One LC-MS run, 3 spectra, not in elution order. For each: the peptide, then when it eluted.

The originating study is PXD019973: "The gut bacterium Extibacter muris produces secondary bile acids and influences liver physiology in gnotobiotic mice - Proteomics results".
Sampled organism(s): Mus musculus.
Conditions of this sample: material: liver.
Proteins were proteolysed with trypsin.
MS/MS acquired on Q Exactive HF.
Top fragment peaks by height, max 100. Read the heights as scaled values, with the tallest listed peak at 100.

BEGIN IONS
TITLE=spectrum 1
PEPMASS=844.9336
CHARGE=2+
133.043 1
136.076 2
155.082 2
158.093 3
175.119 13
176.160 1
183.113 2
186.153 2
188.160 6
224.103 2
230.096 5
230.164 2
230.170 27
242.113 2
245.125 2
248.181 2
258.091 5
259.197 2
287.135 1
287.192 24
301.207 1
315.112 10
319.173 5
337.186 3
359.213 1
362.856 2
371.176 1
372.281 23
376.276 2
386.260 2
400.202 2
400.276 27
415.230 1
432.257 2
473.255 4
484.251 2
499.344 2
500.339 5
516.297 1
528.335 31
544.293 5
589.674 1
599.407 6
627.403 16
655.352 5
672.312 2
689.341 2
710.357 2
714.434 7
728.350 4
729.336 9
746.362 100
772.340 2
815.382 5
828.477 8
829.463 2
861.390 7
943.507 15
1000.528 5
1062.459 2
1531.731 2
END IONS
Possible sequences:
#1 [+229.1629]-GIQVSNN[+0.9840]GPC[+57.0215]LGSR: 0.99
Peak identities: 133.04: immonium C(cam), 155.08: GP internal, 158.09: y_1-NH3, 175.12: y_1, 230.10: PC[+57.0215]-CO internal, 230.17: tag ion, 245.13: y_2-NH3, 258.09: PC[+57.0215] internal, 259.20: a_1, 287.19: b_1, 315.11: GPC[+57.0215] internal, 319.17: y_3, 371.18: PC[+57.0215]L internal, 372.28: a_2, 400.28: b_2, 415.23: y_4-NH3, 432.26: y_4, 500.34: a_3, 528.34: b_3, 599.41: a_4, 627.40: b_4, 672.31: y_6-NH3, 689.34: y_6, 714.43: b_5, 728.35: y_7-H2O, 729.34: y_7-NH3, 746.36: y_7, 828.48: b_6, 861.39: y_8, 943.51: b_7, 1000.53: b_8, 1062.46: y_10
RT (min): 56.4

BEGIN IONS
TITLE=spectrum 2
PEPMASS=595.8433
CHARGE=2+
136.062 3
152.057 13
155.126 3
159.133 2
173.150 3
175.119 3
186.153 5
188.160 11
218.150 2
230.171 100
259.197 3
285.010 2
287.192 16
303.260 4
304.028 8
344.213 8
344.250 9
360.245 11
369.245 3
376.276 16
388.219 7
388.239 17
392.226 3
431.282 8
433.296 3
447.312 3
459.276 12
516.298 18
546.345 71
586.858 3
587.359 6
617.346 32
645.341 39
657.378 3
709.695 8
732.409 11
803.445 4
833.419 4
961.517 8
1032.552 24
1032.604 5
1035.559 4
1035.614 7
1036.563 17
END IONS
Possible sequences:
#1 [+229.1629]-GTAGEP[+15.9949]GK[+229.1629]: 0.90
Peak identities: 230.17: tag ion, 259.20: a_1, 287.19: b_1, 360.25: a_2, 376.28: y_1, 388.24: b_2, 431.28: a_3, 433.30: y_2, 459.28: b_3, 516.30: b_4, 546.35: y_3, 617.35: a_5, 645.34: b_5, 657.38: y_4-H2O, 732.41: y_5, 803.45: y_6
RT (min): 24.9

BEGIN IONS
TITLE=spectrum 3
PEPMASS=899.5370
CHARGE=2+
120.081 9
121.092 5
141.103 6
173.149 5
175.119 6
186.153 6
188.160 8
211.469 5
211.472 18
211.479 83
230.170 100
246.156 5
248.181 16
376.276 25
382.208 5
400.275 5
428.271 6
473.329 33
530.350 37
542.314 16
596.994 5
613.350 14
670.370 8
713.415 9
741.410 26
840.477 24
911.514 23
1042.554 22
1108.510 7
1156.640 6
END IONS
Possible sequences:
#1 [+229.1629]-PTGGAGAVAMLIGPK[+229.1629]: 0.99
Peak identities: 230.17: tag ion, 376.28: y_1, 400.28: a_2, 428.27: b_2, 473.33: y_2, 530.35: y_3, 542.31: b_4, 613.35: b_5, 670.37: b_6, 713.42: a_7, 741.41: b_7, 840.48: b_8, 911.51: b_9, 1042.55: b_10
RT (min): 85.1